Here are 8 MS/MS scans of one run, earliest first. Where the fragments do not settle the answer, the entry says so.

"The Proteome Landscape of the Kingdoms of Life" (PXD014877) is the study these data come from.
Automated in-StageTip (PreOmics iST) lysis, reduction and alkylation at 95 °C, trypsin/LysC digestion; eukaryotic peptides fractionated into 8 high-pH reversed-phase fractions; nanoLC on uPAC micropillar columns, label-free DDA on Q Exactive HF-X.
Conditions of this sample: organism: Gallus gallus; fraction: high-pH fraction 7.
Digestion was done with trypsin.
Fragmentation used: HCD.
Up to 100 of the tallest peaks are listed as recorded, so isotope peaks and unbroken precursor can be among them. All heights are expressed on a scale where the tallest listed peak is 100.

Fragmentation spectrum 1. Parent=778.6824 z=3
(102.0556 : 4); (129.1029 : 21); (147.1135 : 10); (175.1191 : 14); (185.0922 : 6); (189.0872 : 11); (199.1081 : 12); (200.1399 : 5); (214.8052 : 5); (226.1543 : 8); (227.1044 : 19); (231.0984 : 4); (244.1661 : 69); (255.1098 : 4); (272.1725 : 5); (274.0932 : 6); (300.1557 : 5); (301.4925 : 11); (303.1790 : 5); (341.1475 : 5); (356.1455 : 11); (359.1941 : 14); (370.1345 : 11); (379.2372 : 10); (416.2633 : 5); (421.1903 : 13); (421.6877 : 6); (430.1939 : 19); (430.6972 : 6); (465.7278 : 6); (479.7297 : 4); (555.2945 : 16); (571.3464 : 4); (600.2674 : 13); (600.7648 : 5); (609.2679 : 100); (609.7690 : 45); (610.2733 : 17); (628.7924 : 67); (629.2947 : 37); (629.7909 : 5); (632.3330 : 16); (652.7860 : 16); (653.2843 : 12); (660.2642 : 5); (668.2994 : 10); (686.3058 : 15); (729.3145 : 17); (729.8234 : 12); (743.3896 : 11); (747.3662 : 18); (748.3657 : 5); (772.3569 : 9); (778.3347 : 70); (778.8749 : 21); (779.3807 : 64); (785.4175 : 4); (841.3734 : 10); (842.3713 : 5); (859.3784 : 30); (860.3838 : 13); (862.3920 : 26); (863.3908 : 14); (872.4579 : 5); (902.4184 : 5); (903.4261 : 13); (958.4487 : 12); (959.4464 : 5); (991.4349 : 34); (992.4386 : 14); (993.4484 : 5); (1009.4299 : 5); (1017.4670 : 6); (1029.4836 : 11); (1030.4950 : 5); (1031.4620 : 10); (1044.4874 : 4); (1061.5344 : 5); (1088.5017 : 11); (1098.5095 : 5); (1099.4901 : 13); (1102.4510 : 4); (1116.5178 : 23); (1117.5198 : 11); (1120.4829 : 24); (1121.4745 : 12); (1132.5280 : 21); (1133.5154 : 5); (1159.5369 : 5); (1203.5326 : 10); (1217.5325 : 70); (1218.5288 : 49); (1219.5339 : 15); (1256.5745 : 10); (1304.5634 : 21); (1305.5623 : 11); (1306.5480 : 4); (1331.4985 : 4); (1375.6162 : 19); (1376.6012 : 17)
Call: TSDKPENSVASPEEDDSELQR isolated at M+1 [high]
Calculated monoisotopic mass: 2332.0303 Da
Backbone bonds with an ion: 14 of 20
Neutral mass: 2333.025 Da (M+1 peak)
Fragment annotation: 609.2679 (y10^2), 1217.5325 (y10), 1218.5288 (y10 isotope), 609.7690 (y10^2 isotope), 991.4349 (y8), 859.3784 (b8), 862.3920 (y7), 1120.4829 (y9), 1116.5178 (b11), 1304.5634 (y11), 1375.6162 (y12), 227.1044 (internal-PE), 430.1939 (b8^2), 747.3662 (y6), 610.2733 (y10^2 2nd isotope), 632.3330 (y5), 652.7860 (y11^2), 1219.5339 (y10 2nd isotope), 992.4386 (y8 isotope), 175.1191 (y1), 863.3908 (y7 isotope), 600.2674 (y10-18^2), 1099.4901 (b11-17), 421.1903 (b8-18^2), 860.3838 (b8 isotope), 958.4487 (b9), 653.2843 (y11^2 isotope), 199.1081 (internal-PE-28), 1029.4836 (b10), 1117.5198 (b11 isotope), 1305.5623 (y11 isotope), 356.1455 (internal-PEE), 189.0872 (b2), 841.3734 (b8-18), 772.3569 (b7), 226.1543 (internal-KP), 421.6877 (b8-18^2 isotope), 430.6972 (b8^2 isotope), 185.0922 (internal-SP), 748.3657 (y6 isotope), 1098.5095 (b11-18), 303.1790 (y2), 416.2633 (y3), 959.4464 (b9 isotope), 600.7648 (y10-18^2 isotope), 341.1475 (internal-PEN), 1030.4950 (b10 isotope), 993.4484 (y8 2nd isotope), 842.3713 (b8-18 isotope), 479.7297 (b9^2), 102.0556 (imm. E)

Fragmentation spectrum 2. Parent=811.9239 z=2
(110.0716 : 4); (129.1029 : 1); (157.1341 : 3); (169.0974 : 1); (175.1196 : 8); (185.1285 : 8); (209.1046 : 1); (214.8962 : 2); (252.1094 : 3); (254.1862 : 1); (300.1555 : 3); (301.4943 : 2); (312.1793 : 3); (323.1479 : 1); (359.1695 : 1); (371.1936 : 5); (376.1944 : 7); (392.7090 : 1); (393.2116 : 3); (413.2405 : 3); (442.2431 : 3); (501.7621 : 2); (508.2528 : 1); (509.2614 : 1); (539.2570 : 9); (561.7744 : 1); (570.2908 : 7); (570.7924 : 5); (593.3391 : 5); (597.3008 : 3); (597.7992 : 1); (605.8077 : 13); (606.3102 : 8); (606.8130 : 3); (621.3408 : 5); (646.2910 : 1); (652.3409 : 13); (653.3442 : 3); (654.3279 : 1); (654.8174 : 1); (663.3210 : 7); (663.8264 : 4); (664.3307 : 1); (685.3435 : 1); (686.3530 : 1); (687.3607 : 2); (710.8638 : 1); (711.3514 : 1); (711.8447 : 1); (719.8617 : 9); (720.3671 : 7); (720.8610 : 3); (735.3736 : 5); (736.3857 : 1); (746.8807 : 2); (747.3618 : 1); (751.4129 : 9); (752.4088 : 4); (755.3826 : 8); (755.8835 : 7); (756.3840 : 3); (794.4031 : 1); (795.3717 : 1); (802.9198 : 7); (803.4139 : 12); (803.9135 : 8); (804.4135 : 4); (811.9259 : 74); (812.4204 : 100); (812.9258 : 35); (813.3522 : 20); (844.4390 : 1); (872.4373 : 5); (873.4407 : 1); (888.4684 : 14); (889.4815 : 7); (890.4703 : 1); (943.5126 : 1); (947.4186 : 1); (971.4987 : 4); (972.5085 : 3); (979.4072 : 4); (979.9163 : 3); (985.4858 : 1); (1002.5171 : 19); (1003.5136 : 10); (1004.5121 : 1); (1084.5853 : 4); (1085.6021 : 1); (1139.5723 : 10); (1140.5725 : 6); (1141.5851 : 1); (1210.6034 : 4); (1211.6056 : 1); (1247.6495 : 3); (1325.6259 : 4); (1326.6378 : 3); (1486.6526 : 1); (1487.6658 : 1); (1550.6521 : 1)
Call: IALDAHNHVLYSNR [high]
Calculated monoisotopic mass: 1621.8325 Da
Precursor mass error: +0.5 ppm
Backbone bonds with an ion: 12 of 13
Neutral mass: 1621.833 Da
Fragment annotation: 812.4204 (p^2 isotope), 811.9259 (p^2), 812.9258 (p^2 2nd isotope), 1002.5171 (y8), 888.4684 (y7), 652.3409 (y5), 605.8077 (y10^2), 803.4139 (p-17^2), 1003.5136 (y8 isotope), 1139.5723 (y9), 539.2570 (y4), 751.4129 (y6), 719.8617 (y12^2), 606.3102 (y10^2 isotope), 755.3826 (y13^2), 803.9135 (p-17^2 isotope), 175.1196 (y1), 185.1285 (b2), 720.3671 (y12^2 isotope), 663.3210 (y11^2), 376.1944 (y3), 802.9198 (p-18^2), 570.2908 (y9^2), 755.8835 (y13^2 isotope), 1140.5725 (y9 isotope), 570.7924 (y9^2 isotope), 593.3391 (a6), 872.4373 (b8), 371.1936 (internal-ALDA), 621.3408 (b6), 735.3736 (b7), 1210.6034 (y10), 663.8264 (y11^2 isotope), 1325.6259 (y11), 971.4987 (b9), 1084.5853 (b10), 804.4135 (p-17^2 2nd isotope), 110.0716 (imm. H), 1247.6495 (b11), 606.8130 (y10^2 2nd isotope), 597.3008 (y10-17^2), 1326.6378 (y11 isotope), 653.3442 (y5 isotope), 413.2405 (b4), 300.1555 (internal-ALD), 756.3840 (y13^2 2nd isotope), 972.5085 (b9 isotope), 157.1341 (a2), 252.1094 (internal-HN), 746.8807 (y13-17^2), 501.7621 (y8^2), 873.4407 (b8 isotope), 711.3514 (y12-17^2), 654.8174 (y11-17^2), 209.1046 (internal-AH), 943.5126 (a9), 985.4858 (y8-17), 1211.6056 (y10 isotope), 710.8638 (y12-18^2), 844.4390 (a8), 1004.5121 (y8 2nd isotope), 1141.5851 (y9 2nd isotope), 359.1695 (y3-17), 597.7992 (y10-17^2 isotope), 664.3307 (y11^2 2nd isotope), 561.7744 (y9-17^2), 323.1479 (internal-AHN)

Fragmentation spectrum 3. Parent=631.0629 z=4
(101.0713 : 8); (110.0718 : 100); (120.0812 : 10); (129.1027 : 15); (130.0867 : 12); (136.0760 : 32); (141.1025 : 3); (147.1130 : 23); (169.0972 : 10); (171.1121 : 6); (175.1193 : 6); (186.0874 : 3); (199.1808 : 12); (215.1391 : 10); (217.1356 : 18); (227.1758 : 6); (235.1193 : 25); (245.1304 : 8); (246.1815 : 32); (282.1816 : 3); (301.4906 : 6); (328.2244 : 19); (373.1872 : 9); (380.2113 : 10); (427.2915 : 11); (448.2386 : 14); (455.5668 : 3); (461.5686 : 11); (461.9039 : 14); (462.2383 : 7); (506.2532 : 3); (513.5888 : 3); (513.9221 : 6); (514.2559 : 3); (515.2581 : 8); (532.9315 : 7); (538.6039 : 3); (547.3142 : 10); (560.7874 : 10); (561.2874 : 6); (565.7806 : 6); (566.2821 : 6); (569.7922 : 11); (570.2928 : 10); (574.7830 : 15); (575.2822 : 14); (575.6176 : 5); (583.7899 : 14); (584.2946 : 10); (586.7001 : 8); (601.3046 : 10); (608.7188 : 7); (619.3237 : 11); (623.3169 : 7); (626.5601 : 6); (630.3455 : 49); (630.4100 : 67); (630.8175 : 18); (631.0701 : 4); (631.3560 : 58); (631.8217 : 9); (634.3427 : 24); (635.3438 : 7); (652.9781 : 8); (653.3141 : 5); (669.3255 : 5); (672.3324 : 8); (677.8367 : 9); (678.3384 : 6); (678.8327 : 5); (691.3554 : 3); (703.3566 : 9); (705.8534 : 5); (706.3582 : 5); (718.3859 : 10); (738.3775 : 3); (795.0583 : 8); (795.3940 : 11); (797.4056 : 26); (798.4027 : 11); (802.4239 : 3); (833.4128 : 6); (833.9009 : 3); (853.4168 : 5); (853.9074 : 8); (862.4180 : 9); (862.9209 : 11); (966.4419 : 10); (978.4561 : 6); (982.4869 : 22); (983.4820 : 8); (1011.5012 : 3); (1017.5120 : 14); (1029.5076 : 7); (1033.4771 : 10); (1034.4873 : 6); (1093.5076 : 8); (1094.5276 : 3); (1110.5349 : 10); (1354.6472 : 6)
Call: HPALAEVHSSHPFQGQYSVSDVK isolated at M+1 [high]
Calculated monoisotopic mass: 2519.2193 Da
Backbone bonds with an ion: 15 of 22
Neutral mass: 2520.222 Da (M+1 peak)
Fragment annotation: 110.0718 (imm. H), 246.1815 (y2), 136.0760 (imm. Y), 797.4056 (y7), 235.1193 (b2), 634.3427 (y6), 147.1130 (y1), 982.4869 (y9), 630.8175 (p^4), 217.1356 (internal-PF-28), 574.7830 (b11-18^2), 129.1027 (y1-18), 575.2822 (b11-18^2 isotope), 583.7899 (b11^2), 448.2386 (y4), 130.0867 (y1-17), 795.3940 (y22^3 isotope), 862.9209 (b16^2 isotope), 798.4027 (y7 isotope), 619.3237 (b6), 120.0812 (imm. F), 584.2946 (b11^2 isotope), 718.3859 (b7), 601.3046 (b6-18), 169.0972 (internal-PA), 547.3142 (y5), 1110.5349 (y10), 677.8367 (y12^2), 862.4180 (b16^2), 373.1872 (internal-PFQ), 245.1304 (internal-PF), 795.0583 (y22^3), 983.4820 (y9 isotope), 1093.5076 (y10-17), 101.0713 (imm. Q), 853.9074 (b16-17^2), 515.2581 (b10^2), 635.3438 (y6 isotope), 1029.5076 (b10), 623.3169 (b12-18^2), 678.3384 (y12^2 isotope), 626.5601 (p-17^4), 1354.6472 (y12), 513.9221 (b14^3 isotope), 833.4128 (y15^2), 978.4561 (b18-18^2), 705.8534 (b13^2), 669.3255 (y12-17^2), 853.4168 (b16-18^2), 706.3582 (b13^2 isotope), 631.0701 (p^4 isotope), 141.1025 (internal-PA-28), 282.1816 (internal-PAL), 513.5888 (b14^3), 506.2532 (b10-18^2), 186.0874 (internal-QG), 1011.5012 (b10-18), 514.2559 (b14^3 2nd isotope)

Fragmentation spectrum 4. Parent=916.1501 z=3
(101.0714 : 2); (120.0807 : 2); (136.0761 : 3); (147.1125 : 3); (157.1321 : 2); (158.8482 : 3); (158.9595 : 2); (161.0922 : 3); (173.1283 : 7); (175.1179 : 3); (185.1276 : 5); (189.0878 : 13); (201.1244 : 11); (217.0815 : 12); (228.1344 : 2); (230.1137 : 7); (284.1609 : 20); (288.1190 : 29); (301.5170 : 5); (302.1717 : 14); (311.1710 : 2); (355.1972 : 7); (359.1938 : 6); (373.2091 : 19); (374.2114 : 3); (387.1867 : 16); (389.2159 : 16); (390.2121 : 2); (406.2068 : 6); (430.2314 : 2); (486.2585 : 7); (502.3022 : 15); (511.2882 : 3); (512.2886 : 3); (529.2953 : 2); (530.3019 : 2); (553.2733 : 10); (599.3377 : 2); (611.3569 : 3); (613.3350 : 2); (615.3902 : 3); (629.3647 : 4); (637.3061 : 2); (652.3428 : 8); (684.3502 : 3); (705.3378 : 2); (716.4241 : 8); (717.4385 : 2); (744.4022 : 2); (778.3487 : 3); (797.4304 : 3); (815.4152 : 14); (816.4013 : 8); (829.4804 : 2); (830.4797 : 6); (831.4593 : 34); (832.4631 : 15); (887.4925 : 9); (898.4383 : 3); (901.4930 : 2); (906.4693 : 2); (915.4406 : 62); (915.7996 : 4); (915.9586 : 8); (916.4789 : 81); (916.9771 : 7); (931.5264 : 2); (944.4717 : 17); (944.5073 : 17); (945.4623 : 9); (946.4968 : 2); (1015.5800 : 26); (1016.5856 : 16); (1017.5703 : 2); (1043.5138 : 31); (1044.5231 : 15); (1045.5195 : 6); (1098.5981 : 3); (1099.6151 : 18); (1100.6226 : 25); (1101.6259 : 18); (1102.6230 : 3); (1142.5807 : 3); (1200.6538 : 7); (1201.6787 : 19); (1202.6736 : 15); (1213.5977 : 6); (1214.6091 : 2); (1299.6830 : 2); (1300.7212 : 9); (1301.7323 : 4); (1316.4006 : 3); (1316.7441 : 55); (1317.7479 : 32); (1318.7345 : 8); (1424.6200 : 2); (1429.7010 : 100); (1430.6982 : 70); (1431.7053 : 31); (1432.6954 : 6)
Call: QFLPFLQRAGRSEAVVEYVFSGSR isolated at M+3 [fairly high]
Calculated monoisotopic mass: 2742.4242 Da
Backbone bonds with an ion: 10 of 23
Neutral mass: 2745.428 Da (M+3 peak)
Fragment annotation: 1429.7010 (y13), 1430.6982 (y13 isotope), 1431.7053 (y13 2nd isotope), 1043.5138 (y9), 288.1190 (internal-SEA), 389.2159 (b3), 387.1867 (internal-SEAV), 1044.5231 (y9 isotope), 815.4152 (y7), 553.2733 (y5), 652.3428 (y6), 406.2068 (y4), 1045.5195 (y9 2nd isotope), 1213.5977 (y11), 1142.5807 (y10), 175.1179 (y1), 136.0761 (imm. Y), 1214.6091 (y11 isotope), 120.0807 (imm. F), 101.0714 (a1), 1299.6830 (y23-17^2)

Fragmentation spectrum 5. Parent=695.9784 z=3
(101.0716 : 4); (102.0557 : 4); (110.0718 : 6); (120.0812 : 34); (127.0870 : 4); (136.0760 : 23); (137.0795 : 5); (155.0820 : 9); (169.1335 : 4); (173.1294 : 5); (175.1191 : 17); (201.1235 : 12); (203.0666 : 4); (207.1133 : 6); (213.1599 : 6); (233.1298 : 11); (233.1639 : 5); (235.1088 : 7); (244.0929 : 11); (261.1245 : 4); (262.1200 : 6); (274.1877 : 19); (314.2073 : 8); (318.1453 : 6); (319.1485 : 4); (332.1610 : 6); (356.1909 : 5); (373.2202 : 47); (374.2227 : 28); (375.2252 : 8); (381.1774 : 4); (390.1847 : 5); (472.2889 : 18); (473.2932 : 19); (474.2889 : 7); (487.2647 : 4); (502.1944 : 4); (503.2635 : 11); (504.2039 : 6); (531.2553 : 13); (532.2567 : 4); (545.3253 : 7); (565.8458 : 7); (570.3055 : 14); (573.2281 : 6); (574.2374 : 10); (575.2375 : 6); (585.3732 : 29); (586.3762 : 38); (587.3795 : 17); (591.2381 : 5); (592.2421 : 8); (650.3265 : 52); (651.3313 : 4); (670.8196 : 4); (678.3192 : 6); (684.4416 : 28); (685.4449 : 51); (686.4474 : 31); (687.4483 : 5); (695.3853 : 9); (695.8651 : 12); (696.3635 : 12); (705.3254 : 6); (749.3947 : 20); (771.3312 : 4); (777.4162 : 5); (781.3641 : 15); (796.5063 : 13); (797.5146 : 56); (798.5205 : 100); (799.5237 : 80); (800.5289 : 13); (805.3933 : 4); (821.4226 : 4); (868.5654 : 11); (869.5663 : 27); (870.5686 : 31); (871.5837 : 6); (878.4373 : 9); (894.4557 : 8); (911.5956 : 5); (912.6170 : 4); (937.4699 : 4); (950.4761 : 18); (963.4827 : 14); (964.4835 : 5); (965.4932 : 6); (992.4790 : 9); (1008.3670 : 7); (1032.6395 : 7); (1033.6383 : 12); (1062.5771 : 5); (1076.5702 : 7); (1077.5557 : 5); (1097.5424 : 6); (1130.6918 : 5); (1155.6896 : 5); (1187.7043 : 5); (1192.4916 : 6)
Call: YDN[Deamidated]HGSFGELALMYNTPR [medium]
Neutral mass: 2084.913 Da
Fragment annotation: 650.3265 (y5), 373.2202 (y3), 120.0812 (imm. F), 136.0760 (imm. Y), 175.1191 (y1), 781.3641 (y6), 894.4557 (y7), 1008.3670 (b9), 965.4932 (y8), 1192.4916 (b11), 110.0718 (imm. H), 137.0795 (imm. Y isotope), 356.1909 (y3-17), 102.0557 (imm. E), 487.2647 (y4), 651.3313 (y5 isotope)

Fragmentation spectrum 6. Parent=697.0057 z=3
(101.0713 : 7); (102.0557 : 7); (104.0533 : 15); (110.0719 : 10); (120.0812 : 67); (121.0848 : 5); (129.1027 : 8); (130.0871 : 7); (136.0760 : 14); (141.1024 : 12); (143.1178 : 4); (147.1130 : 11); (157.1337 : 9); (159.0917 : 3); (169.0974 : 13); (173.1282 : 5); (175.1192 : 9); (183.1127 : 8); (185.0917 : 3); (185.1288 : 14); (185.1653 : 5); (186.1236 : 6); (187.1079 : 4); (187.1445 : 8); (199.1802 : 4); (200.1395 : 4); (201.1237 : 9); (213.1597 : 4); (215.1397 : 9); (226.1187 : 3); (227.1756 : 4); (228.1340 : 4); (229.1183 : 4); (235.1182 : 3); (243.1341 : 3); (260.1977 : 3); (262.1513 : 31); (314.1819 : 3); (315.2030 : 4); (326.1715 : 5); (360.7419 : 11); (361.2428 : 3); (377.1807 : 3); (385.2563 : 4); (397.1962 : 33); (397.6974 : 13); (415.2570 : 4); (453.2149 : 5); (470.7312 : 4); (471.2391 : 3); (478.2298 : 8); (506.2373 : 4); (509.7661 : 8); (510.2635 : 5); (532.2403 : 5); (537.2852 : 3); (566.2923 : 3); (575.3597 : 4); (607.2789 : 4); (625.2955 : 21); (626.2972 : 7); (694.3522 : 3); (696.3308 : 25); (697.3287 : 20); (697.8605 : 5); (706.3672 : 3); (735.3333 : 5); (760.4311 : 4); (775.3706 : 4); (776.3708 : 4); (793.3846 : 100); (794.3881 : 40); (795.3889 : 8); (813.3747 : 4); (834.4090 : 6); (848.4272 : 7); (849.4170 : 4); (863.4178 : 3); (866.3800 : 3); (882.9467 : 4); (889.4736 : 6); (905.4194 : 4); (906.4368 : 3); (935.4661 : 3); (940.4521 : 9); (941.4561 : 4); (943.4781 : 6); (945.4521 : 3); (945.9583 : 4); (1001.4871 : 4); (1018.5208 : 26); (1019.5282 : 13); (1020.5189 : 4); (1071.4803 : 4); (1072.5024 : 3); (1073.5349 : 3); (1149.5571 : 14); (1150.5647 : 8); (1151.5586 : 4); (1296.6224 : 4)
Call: LAVQK[Carbamidomethyl]YEEMFPAFTDSR [medium]; else [Carbamidomethyl]-LAVQKYEEMFPAFTDSR [very low]
Too few site-determining ions to place the modification firmly.
Neutral mass: 2087.995 Da
Fragment annotation (best match): 793.3846 (y7), 120.0812 (imm. F), 794.3881 (y7 isotope), 397.1962 (y7^2), 262.1513 (y2), 1018.5208 (b8), 625.2955 (y5), 104.0533 (imm. M), 136.0760 (imm. Y), 185.1288 (b2), 1149.5571 (b9), 1019.5282 (b8 isotope), 169.0974 (internal-PA), 397.6974 (y7^2 isotope), 141.1024 (internal-PA-28), 940.4521 (y8), 157.1337 (a2), 175.1192 (y1), 478.2298 (y4), 509.7661 (b8^2), 795.3889 (y7 2nd isotope), 1150.5647 (b9 isotope), 626.2972 (y5 isotope), 102.0557 (imm. E), 101.0713 (imm. Q), 889.4736 (b7), 121.0848 (imm. F isotope), 532.2403 (internal-PAFTD), 510.2635 (b8^2 isotope), 941.4561 (y8 isotope), 228.1340 (internal-VQ), 1296.6224 (b10), 200.1395 (internal-VQ-28), 760.4311 (b6), 1151.5586 (b9 2nd isotope), 607.2789 (y5-18), 470.7312 (y8^2), 1001.4871 (b8-17), 905.4194 (b15-18^2), 775.3706 (y7-18), 377.1807 (y3), 314.1819 (internal-QK[Carbamidomethyl])

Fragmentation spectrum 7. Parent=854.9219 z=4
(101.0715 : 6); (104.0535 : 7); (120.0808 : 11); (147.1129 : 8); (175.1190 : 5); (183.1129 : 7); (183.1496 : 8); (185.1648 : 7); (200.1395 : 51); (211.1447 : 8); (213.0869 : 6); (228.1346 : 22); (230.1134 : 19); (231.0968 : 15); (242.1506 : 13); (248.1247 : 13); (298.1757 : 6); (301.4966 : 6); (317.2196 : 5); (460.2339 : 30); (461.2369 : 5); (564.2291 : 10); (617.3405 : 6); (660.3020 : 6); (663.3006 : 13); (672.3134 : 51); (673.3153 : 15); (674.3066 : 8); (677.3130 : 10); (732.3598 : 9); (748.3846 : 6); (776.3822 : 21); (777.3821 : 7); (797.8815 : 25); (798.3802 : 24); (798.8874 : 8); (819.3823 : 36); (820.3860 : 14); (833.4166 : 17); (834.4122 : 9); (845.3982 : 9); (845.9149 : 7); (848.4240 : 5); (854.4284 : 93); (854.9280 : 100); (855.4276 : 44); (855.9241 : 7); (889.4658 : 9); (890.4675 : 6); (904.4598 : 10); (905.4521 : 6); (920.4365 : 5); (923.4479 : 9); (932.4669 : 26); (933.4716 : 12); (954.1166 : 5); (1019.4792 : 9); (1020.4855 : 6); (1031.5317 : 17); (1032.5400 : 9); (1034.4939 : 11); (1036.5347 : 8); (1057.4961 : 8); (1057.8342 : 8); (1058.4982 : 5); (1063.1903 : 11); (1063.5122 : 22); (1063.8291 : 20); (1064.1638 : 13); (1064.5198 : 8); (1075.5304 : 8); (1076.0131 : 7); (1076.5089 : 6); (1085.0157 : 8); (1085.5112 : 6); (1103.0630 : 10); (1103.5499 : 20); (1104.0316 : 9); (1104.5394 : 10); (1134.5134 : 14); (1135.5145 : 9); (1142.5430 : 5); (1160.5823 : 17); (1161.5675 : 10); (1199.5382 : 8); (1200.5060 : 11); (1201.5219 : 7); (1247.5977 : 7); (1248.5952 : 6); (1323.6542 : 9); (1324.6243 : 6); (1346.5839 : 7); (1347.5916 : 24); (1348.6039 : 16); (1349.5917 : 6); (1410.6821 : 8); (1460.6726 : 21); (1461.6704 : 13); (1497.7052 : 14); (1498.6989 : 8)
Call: NLSQILSDREEIAHN[Deamidated]M[Oxidation]QATLDDATDNWGIK isolated at M+1 [low]; else NLSQILSDREEIAHNM[Oxidation]Q[Deamidated]ATLDDATDNWGIK isolated at M+1 [very low]; else NLSQ[Deamidated]ILSDREEIAHNM[Oxidation]QATLDDATDNWGIK isolated at M+1 [very low]
Neutral mass: 3415.658 Da (M+1 peak)
Fragment annotation (best match): 200.1395 (a2), 797.8815 (y28^4), 228.1346 (b2), 833.4166 (y7), 1134.5134 (y10), 1034.4939 (b18^2), 904.4598 (y8), 1135.5145 (y10 isotope), 1019.4792 (y9), 1085.0157 (b19^2), 147.1129 (y1), 104.0535 (imm. M), 1076.0131 (b19-18^2), 1247.5977 (y11), 101.0715 (imm. Q), 1248.5952 (y11 isotope), 1020.4855 (y9 isotope), 1076.5089 (b19-18^2 isotope), 617.3405 (y5), 1085.5112 (b19^2 isotope), 954.1166 (y25^3), 317.2196 (y3)

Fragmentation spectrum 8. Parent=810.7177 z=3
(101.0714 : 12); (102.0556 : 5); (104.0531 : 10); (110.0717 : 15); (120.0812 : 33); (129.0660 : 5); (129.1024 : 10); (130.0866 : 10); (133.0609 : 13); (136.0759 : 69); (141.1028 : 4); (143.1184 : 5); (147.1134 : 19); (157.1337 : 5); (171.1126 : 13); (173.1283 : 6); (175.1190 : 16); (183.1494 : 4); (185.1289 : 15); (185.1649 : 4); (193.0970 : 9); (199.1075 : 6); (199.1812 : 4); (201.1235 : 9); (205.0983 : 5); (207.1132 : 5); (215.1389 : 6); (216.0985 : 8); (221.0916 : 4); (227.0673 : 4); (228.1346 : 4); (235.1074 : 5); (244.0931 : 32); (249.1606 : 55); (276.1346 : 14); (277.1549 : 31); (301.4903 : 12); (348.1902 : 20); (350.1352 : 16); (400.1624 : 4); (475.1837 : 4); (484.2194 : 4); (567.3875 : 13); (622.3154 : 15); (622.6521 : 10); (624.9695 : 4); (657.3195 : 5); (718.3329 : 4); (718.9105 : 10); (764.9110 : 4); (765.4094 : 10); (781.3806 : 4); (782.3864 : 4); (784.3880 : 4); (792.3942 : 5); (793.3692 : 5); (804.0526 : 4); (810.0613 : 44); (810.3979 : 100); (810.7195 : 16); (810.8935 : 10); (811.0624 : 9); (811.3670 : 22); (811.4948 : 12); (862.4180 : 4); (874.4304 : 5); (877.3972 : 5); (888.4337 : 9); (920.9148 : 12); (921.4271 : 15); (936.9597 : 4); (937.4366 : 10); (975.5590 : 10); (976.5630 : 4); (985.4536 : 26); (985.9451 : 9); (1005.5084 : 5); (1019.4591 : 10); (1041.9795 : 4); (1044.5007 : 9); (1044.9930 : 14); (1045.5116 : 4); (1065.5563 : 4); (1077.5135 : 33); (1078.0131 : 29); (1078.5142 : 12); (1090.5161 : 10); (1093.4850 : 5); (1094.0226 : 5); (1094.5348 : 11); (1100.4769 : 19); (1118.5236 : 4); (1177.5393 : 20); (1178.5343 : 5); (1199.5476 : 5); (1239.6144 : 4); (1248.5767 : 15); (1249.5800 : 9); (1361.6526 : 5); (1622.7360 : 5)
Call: YLALESMC[Carbamidomethyl]TLASSEFSH[Carbamidomethyl]EAVK [low]; else YLALESMC[Carbamidomethyl]TLASSEFSHE[Carbamidomethyl]AVK [very low]
Too few site-determining ions to place the modification firmly.
Neutral mass: 2429.131 Da
Fragment annotation (best match): 136.0759 (imm. Y), 249.1606 (a2), 120.0812 (imm. F), 1077.5135 (y19^2), 277.1549 (b2), 1078.0131 (y19^2 isotope), 985.4536 (y17^2), 348.1902 (b3), 1177.5393 (y10), 147.1134 (y1), 810.7195 (p^3), 185.1289 (internal-LA), 110.0717 (imm. H), 1248.5767 (y11), 171.1126 (internal-AV), 1078.5142 (y19^2 2nd isotope), 920.9148 (y16^2), 1090.5161 (y9), 104.0531 (imm. M), 130.0866 (y1-17), 129.1024 (y1-18), 1249.5800 (y11 isotope), 215.1389 (internal-TL), 102.0556 (imm. E), 1622.7360 (y14), 143.1184 (internal-AV-28), 877.3972 (y15^2), 1178.5343 (y10 isotope), 157.1337 (internal-LA-28), 874.4304 (y7), 207.1132 (internal-FS-28), 1361.6526 (y12), 235.1074 (internal-FS), 1041.9795 (y18^2)